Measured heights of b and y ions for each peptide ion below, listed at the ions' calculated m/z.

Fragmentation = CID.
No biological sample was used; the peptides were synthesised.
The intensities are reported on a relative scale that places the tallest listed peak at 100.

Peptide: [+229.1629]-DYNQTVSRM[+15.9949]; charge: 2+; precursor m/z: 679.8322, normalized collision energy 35
345.197,50% <b1>
597.309,100% <b8++>
950.478,50% <b6>
1014.467,25% <y8>

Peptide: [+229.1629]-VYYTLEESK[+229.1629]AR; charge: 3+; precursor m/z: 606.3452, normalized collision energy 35
175.119,4% <y1>
246.156,3% <y2>
302.211,5% <y3++>
329.239,28% <b1>
345.727,72% <y4++>
410.248,100% <y5++>
474.769,5% <y6++>
492.302,28% <b2>
531.311,11% <y7++>
581.835,11% <y8++>
655.365,38% <b3>
663.367,21% <y9++>
690.446,15% <y4>
744.898,81% <y10++>
756.413,49% <b4>
786.440,32% <b9++>
819.489,12% <y5>
821.958,61% <b10++>
869.497,28% <b5>
948.531,14% <y6>
998.540,47% <b6>
1061.615,7% <y7>
1127.582,21% <b7>
1162.663,8% <y8>
1214.614,2% <b8>
1325.726,3% <y9>
1488.790,4% <y10>

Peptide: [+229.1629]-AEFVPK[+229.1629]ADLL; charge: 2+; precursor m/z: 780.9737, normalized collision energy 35
301.207,2% <b1>
430.250,5% <b2>
431.250,2% <y4>
565.852,5% <b6++>
577.318,9% <b3>
601.371,5% <b7++>
658.884,100% <b8++>
676.387,14% <b4>
715.426,33% <b9++>
773.440,3% <b5>
885.561,18% <y6>
984.629,4% <y7>
1131.698,5% <y8>
1260.740,2% <y9>

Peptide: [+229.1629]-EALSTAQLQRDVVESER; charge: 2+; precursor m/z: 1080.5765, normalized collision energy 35
359.213,8% <b1>
391.194,23% <y3>
430.250,6% <b2>
495.254,2% <y8++>
520.236,6% <y4>
543.334,19% <b3>
615.826,2% <y10++>
619.305,6% <y5>
630.366,8% <b4>
664.380,3% <b10++>
715.373,6% <y12++>
718.373,100% <y6>
721.894,8% <b11++>
731.414,6% <b5>
765.897,3% <y13++>
771.428,8% <b12++>
802.451,8% <b6>
809.413,5% <y14++>
820.962,16% <b13++>
833.400,24% <y7>
865.955,6% <y15++>
885.483,13% <b14++>
901.474,98% <y16++>
928.999,11% <b15++>
930.509,18% <b7>
989.501,6% <y8>
993.521,26% <b16++>
1043.593,26% <b8>
1117.560,3% <y9>
1171.652,10% <b9>
1230.644,5% <y10>
1327.753,18% <b10>
1442.780,84% <b11>
1530.787,5% <y13>
1541.849,10% <b12>
1640.917,10% <b13>
1769.959,52% <b14>
1801.940,5% <y16>
1856.992,3% <b15>
1986.034,35% <b16>

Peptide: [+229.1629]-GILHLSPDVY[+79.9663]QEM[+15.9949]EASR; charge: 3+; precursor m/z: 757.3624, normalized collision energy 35
231.619,2% <y4++>
262.151,2% <y2>
287.192,3% <b1>
325.713,18% <b4++>
333.188,3% <y3>
382.255,12% <b5++>
400.276,11% <b2>
425.771,31% <b6++>
433.687,2% <y7++>
462.231,4% <y4>
474.297,8% <b7++>
513.360,25% <b3>
531.811,15% <b8++>
555.202,5% <y8++>
581.345,9% <b9++>
604.736,6% <y9++>
609.266,8% <y5>
650.419,29% <b4>
662.250,1% <y10++>
702.860,24% <b10++>
710.776,100% <y11++>
738.309,12% <y6>
763.503,10% <b5>
766.889,4% <b11++>
810.834,5% <y13++>
831.411,7% <b12++>
850.535,41% <b6>
866.367,9% <y7>
879.364,9% <y14++>
904.928,3% <b13++>
935.906,3% <y15++>
947.588,5% <b7>
969.450,5% <b14++>
992.448,2% <y16++>
1004.968,4% <b15++>
1048.484,6% <b16++>
1062.615,3% <b8>
1109.397,14% <y8>
1161.683,2% <b9>
1208.465,11% <y9>
1323.492,3% <y10>
1420.545,9% <y11>
1507.577,4% <y12>

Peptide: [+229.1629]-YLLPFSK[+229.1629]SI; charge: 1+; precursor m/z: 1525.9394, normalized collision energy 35
506.318,10% <b2>
576.392,3% <y3>
619.402,23% <b3>
663.424,8% <y4>
716.454,2% <b4>
810.492,2% <y5>
863.523,8% <b5>
907.545,100% <y6>
950.555,6% <b6>
1020.629,23% <y7>
1133.713,23% <y8>
1307.813,34% <b7>
1394.845,27% <b8>

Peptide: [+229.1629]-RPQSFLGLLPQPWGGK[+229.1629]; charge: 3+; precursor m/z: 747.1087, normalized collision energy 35
338.703,2% <y4++>
376.276,5% <y1>
386.271,3% <b1>
387.229,22% <y5++>
433.297,6% <y2>
479.787,2% <b6++>
490.319,31% <y3>
499.785,16% <y7++>
508.298,12% <b7++>
556.327,6% <y8++>
564.840,68% <b8++>
612.869,1% <y9++>
621.382,100% <b9++>
669.908,8% <b10++>
676.398,13% <y4>
698.415,2% <b4>
733.938,30% <b11++>
773.451,95% <y5>
782.464,4% <b12++>
845.483,1% <b5>
875.504,10% <b13++>
901.509,3% <y6>
904.014,3% <b14++>
927.527,2% <y15++>
932.525,2% <b15++>
958.567,2% <b6>
998.562,53% <y7>
1015.589,4% <b7>
1111.646,3% <y8>
1128.673,11% <b8>
1241.757,44% <b9>
1466.868,8% <b11>

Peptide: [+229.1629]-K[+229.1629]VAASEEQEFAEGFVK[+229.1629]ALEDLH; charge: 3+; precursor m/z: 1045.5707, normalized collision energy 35
379.270,1% <b3++>
384.188,2% <y3>
414.789,2% <b4++>
458.305,2% <b5++>
513.230,4% <y4>
522.826,5% <b6++>
527.808,1% <y7++>
577.343,1% <y8++>
587.428,16% <b1>
626.314,3% <y5>
650.877,2% <y9++>
651.377,12% <b8++>
679.388,7% <y10++>
686.497,4% <b2>
697.352,7% <y6>
715.898,50% <b9++>
743.909,1% <y11++>
757.534,5% <b3>
779.427,3% <y12++>
789.432,38% <b10++>
824.951,22% <b11++>
828.571,8% <b4>
852.962,4% <y13++>
889.472,40% <b12++>
915.603,4% <b5>
917.983,29% <b13++>
981.512,3% <y15++>
991.517,21% <b14++>
1054.609,7% <y7>
1153.678,8% <y8>
1173.688,11% <b7>
1189.589,1% <y19++>
1219.680,40% <b16++>
1225.108,1% <y20++>
1255.199,28% <b17++>
1274.642,3% <y21++>
1300.746,5% <y9>
1301.747,7% <b8>
1311.741,28% <b18++>
1357.768,15% <y10>
1376.262,27% <b19++>
1430.789,9% <b9>
1433.776,100% <b20++>
1486.810,6% <y11>
1490.318,79% <b21++>
1557.847,4% <y12>
1577.858,4% <b10>
1648.895,3% <b11>
1704.916,2% <y13>
1777.937,6% <b12>
1834.959,1% <b13>
1982.027,2% <b14>